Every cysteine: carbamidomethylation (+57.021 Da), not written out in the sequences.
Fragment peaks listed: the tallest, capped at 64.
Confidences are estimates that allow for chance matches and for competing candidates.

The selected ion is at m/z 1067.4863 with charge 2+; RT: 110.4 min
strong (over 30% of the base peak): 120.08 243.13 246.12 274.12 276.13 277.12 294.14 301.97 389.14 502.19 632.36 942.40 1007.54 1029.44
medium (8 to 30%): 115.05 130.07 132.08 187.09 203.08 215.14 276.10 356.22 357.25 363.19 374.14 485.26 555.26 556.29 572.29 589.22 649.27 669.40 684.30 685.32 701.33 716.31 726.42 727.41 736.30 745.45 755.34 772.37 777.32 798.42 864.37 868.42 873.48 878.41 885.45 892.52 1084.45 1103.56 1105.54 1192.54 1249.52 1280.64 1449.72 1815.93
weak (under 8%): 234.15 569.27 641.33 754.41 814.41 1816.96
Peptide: AMAANLEALGYSPEM(ox)QFQF 0.99
Modifications: oxidation on M15
Chemical formula: C95H140N22O30S2
Precursor mass error: +1.6 ppm
Backbone bonds with an ion: 11 of 18
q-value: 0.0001
Order taken from the database: A1-M2, A4-L6, G10-Y11, P13-E14, Q16-F17, Q18-F19
Matched peaks: 120.08 -> imm(F) | 203.08 -> b2 | 246.12 -> a3 | 274.12 -> b3 | 276.13 -> y2-H2O | 277.12 -> y2-NH3 | 294.14 -> y2 | 374.14 -> internal-PEM(ox) | 555.26 -> b6-NH3 | 569.27 -> y4 | 572.29 -> b6 | 649.27 -> internal-PEM(ox)QF | 684.30 -> b7-NH3 | 701.33 -> b7 | 716.31 -> y5 | 755.34 -> b8-NH3 | 772.37 -> b8 | 777.32 -> internal-PEM(ox)QFQ | 868.42 -> b9-NH3 | 878.41 -> y7-CH4SO | 885.45 -> b9 | 942.40 -> y7 | 1029.44 -> y8 | 1105.54 -> b11 | 1249.52 -> y10

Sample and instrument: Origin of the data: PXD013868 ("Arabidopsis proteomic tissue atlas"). Material from Arabidopsis thaliana was analysed. Sample details: strain: Columbia-0; genotype: wild type. The sample was digested using trypsin. Mass spectrometer: Q Exactive HF. Fragmentation method: HCD.